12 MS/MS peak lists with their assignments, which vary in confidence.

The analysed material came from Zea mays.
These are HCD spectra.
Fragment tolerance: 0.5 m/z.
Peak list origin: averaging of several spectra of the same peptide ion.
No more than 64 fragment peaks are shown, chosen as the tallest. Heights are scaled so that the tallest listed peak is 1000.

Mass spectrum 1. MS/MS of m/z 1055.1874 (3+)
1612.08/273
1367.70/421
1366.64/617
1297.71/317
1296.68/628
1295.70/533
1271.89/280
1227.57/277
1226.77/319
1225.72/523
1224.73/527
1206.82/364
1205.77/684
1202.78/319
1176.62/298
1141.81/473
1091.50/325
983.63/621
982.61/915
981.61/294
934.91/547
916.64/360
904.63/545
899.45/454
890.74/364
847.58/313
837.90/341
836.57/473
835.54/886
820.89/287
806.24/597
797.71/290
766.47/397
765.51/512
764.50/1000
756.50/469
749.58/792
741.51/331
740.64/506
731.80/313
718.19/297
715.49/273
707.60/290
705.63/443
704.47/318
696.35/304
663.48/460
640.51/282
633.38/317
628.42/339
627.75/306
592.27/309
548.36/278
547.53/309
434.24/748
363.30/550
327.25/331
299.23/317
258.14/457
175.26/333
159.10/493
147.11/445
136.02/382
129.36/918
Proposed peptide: KVPTGAGLGGGSSN[+0.9840]AATALWAANQFAGC[+57.0215]IASEK [uncertain, 45%]; or KVPTGAGLGGGSSNAATALWAAN[+0.9840]QFAGC[+57.0215]IASEK [outside chance, 30%]; or KVPTGAGLGGGSSNAATALWAANQ[+0.9840]FAGC[+57.0215]IASEK [outside chance, 20%]
The fragments leave the site open.
Marked peaks, taking the likeliest candidate: y1 147.11, y3 363.30, y4 434.24, y5 547.53, y7 764.50, y8 835.54, y11 1224.73, y12 1295.70, y13 1366.64, b15++ 628.42, b19 1612.08, b20++ 899.45, y19-H2O++ 981.61, b19-H2O++ 797.71, b8-NH3 or y6 707.60, y9 or b12 982.61, y21++ or b24++ 1091.50, immonium W 159.10, y7 isotope 765.51, y8 isotope 836.57, y13 isotope 1367.70

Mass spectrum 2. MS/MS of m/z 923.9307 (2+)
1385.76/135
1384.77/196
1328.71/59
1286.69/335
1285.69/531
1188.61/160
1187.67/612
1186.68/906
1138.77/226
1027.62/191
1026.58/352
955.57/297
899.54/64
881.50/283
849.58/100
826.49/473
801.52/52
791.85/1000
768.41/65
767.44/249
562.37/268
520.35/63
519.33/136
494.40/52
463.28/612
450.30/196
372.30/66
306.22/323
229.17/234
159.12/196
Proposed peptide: FWEVVC[+57.0215]AEHGIDATGR [probable, 90%]
PTMs: carbamidomethylation on C6
Calculated mass: 1845.8468 Da
Marked peaks: y5 519.33, y8 826.49, y9 955.57, y10 1026.58, y11 1186.68, y12 1285.69, y13 1384.77, b3 463.28, b4 562.37, b11 1328.71, a2 306.22, immonium W 159.12, y5 isotope 520.35, y10 isotope 1027.62, y11 isotope 1187.67, y12 isotope 1286.69, y13 isotope 1385.76

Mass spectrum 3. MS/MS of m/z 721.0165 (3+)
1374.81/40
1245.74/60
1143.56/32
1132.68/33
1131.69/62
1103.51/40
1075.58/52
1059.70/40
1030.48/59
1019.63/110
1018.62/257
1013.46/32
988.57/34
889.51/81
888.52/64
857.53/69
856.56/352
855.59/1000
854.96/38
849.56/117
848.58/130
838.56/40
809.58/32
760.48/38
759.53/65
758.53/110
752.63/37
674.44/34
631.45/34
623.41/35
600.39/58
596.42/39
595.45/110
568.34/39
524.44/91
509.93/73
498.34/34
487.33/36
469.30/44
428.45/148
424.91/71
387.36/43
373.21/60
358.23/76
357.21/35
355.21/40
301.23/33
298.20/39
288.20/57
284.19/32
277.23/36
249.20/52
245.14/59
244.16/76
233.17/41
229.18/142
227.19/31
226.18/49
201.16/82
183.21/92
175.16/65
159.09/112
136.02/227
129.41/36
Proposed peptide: IDEWNEENLYPYAHVIR [secure, 99%]
PTMs: none
Calculated mass: 2160.0276 Da
Marked peaks: y1 175.16, y2 288.20, y3 387.36, y4 524.44, y5 595.45, y6 758.53, y7 855.59, y7++ 428.45, y8 1018.62, y8++ 509.93, y9 1131.69, y10 1245.74, y10++ 623.41, y11 1374.81, y12++ 752.63, y13++ 809.58, b2 229.18, b3 358.23, b8 1030.48, b9 1143.56, y7-NH3 838.56, b8-NH3 1013.46, a2 201.16, immonium Y 136.02, immonium W 159.09, y5 isotope 596.42, y6 isotope 759.53, y7 isotope 856.56, y8 isotope 1019.63, y9 isotope 1132.68

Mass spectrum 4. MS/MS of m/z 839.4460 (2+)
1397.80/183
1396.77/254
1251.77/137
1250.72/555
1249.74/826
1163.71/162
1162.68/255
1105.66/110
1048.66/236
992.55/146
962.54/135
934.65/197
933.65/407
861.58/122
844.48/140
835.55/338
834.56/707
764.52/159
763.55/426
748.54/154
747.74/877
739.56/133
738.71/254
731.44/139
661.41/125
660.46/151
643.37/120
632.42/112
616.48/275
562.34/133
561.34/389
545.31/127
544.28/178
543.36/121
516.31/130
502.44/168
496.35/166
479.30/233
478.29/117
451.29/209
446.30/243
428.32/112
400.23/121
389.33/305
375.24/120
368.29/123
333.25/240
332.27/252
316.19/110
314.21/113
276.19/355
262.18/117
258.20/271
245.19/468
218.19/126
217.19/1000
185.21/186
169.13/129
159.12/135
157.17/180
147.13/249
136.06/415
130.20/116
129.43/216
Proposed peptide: IAPFSNDVAFNIIEK [secure, 99%]
PTMs: none
Calculated mass: 1676.8774 Da
Marked peaks: y1 147.13, y2 276.19, y3 389.33, y4 502.44, y5 616.48, y6 763.55, y7 834.56, y8 933.65, y9 1048.66, y10 1162.68, y11 1249.74, y12 1396.77, y13++ 747.74, b2 185.21, b5 516.31, b8 844.48, y2-H2O 258.20, a2 157.17, y6 isotope 764.52, y7 isotope 835.55, y8 isotope 934.65, y10 isotope 1163.71, y11 isotope 1250.72, y12 isotope 1397.80

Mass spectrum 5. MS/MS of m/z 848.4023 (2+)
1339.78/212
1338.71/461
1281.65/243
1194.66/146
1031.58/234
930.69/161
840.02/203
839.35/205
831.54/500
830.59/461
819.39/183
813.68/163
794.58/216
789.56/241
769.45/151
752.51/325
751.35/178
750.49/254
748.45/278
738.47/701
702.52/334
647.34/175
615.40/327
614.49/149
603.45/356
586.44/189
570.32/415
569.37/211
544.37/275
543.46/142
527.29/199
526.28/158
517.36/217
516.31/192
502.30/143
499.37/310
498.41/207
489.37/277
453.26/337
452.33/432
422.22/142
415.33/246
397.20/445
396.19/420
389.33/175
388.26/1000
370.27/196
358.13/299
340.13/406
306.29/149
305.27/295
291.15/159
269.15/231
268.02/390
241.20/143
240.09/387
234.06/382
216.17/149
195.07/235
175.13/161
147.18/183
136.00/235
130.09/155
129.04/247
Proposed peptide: GYHGSYTVEVNTPSGK [secure, 99%]
PTMs: none
Calculated mass: 1694.7900 Da
Marked peaks: y1 147.18, y3 291.15, y4 388.26, y5 489.37, y6 603.45, y7 702.52, y8 831.54, y9 930.69, y10 1031.58, y10++ 516.31, y11 1194.66, y12 1281.65, y13 1338.71, y14++ 738.47, b3 358.13, b4 415.33, b5 502.30, y4-H2O 370.27, y6-NH3 586.44, b4-H2O 397.20, b6-H2O 647.34, b7-H2O 748.45, parent-H2O++ 839.35, y4 isotope 389.33, y13 isotope 1339.78

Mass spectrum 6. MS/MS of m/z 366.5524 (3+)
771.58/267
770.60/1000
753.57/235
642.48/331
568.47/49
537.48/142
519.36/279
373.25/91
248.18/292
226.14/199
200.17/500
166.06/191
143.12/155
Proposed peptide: GAAQAIRPVSK [uncertain, 60%]
Marked peaks: y7 770.60, y5-H2O 568.47, y7-NH3 753.57, b3 or b5++ 200.17, y7 isotope 771.58

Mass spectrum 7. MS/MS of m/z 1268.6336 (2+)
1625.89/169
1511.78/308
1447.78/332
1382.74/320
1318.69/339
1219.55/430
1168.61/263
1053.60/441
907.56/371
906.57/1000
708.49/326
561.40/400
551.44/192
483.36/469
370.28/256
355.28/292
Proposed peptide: GLALAGLSTQLEVDDM[+15.9949]PTFLGDTR [probable, 90%]
PTMs: oxidation on M16
Calculated mass: 2535.2527 Da
Marked peaks: y5 561.40, y6 708.49, y8 906.57, y9 1053.60, y10 1168.61, y12 1382.74, y13 1511.78, b4 355.28, b6 483.36, y8 isotope 907.56

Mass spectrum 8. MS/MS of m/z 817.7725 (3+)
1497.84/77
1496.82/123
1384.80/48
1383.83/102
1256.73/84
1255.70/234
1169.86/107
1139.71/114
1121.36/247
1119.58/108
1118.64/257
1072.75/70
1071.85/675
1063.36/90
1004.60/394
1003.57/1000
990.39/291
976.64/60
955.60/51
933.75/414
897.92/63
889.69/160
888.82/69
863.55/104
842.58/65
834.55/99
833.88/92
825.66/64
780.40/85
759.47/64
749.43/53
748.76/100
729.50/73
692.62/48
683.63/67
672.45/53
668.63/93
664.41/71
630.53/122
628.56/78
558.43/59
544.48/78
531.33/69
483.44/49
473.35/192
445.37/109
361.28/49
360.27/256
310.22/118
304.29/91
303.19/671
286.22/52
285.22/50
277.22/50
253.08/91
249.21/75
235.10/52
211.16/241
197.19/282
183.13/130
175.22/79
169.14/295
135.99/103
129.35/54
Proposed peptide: IPVYLAQGILQHDPFEVLDQR [secure, 99%]
PTMs: none
Calculated mass: 2450.2958 Da
Marked peaks: y1 175.22, y2 303.19, y4 531.33, y5 630.53, y6 759.47, y8 1003.57, y9 1118.64, y10 1255.70, y10++ 628.56, y11 1383.83, y11++ 692.62, y12 1496.82, y12++ 748.76, y14++ 833.88, y15++ 897.92, y16++ 933.75, y17++ 990.39, y18++ 1071.85, y19++ 1121.36, y20++ 1169.86, y20+++ 780.40, b2 211.16, b3 310.22, b4 473.35, b8 842.58, b9 955.60, y2-H2O 285.22, y2-NH3 286.22, y11-H2O++ 683.63, a2 183.13, a4 445.37, a5 558.43, y8 isotope 1004.60, y9 isotope 1119.58, y10 isotope 1256.73, y11 isotope 1384.80, y12 isotope 1497.84

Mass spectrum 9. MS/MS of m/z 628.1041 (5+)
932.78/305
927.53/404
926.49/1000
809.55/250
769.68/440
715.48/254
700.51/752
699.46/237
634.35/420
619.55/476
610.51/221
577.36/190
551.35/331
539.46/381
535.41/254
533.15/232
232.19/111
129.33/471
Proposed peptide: GDQHPVYELYAVINHYGGLGGGHYSAYAK [probable, 90%]
PTMs: none
Calculated mass: 3135.4839 Da
Marked peaks: y5 539.46, y13++ 619.55, y15++ 769.68, y16+++ 551.35, y18++ 932.78, b5 535.41, b8 926.49, y1-H2O 129.33, y13-H2O++ 610.51, b6 or b16+++ 634.35, b8 isotope 927.53

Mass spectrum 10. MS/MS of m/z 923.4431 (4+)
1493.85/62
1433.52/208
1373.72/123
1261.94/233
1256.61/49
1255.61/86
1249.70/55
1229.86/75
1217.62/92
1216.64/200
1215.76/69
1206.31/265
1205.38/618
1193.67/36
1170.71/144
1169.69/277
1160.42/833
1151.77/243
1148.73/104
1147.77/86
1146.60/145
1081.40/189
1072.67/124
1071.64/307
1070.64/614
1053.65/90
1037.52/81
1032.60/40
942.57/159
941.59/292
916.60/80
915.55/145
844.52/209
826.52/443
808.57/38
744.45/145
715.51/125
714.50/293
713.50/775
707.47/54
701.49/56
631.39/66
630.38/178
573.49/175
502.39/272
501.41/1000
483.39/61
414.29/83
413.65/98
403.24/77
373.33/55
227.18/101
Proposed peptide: KGDEAELTADDAGVGTGSFKEESNLVEDLPDPEKK [probable, 90%]
PTMs: none
Calculated mass: 3689.7432 Da
Marked peaks: y4 501.41, y6 713.50, y7 826.52, y8 941.59, y9 1070.64, y10 1169.69, y19++ 1081.40, y21++ 1160.42, b6 630.38, b8 844.52, b9 915.55, b11++ 573.49, b12 1216.64, b24++ 1205.38, b25++ 1261.94, b28++ 1433.52, y7-H2O 808.57, y9-NH3 1053.65, b13-H2O 1255.61, y4 isotope 502.39, b6 isotope 631.39, y6 isotope 714.50, b9 isotope 916.60, y8 isotope 942.57, y9 isotope 1071.64, y10 isotope 1170.71, b12 isotope 1217.62

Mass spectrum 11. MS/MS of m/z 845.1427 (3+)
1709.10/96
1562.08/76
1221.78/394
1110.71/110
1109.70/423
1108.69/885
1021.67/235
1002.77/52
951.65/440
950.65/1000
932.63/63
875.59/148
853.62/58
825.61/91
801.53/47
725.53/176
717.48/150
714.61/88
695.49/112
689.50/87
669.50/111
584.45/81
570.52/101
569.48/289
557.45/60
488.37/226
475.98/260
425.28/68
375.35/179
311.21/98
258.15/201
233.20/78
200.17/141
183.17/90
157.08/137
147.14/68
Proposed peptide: GVQEANIIFLNLISAPQGVHVVSK [probable, 90%]
PTMs: none
Calculated mass: 2532.4064 Da
Marked peaks: y1 147.14, y5 569.48, y7 725.53, y8 853.62, y9 950.65, y9++ 475.98, y10 1021.67, y11 1108.69, y12 1221.78, y15 1562.08, y16 1709.10, b2 157.08, b8 825.61, y9-H2O 932.63, b7-NH3 695.49, y5 isotope 570.52, y9 isotope 951.65, y11 isotope 1109.70

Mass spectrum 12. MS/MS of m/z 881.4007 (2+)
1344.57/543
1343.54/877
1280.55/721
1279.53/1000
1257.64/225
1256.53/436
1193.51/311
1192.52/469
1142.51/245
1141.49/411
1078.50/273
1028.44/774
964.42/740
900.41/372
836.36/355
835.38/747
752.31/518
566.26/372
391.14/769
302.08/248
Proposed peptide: FGDVSDLEFWM[+15.9949]FPR [probable, 90%]
PTMs: oxidation on M11
Calculated mass: 1760.7868 Da
Marked peaks: y4 566.26, y5 752.31, y7 1028.44, y8 1141.49, y9 1256.53, y10 1343.54, b3-H2O 302.08, a4 391.14, y8 isotope 1142.51, y9 isotope 1257.64, y10 isotope 1344.57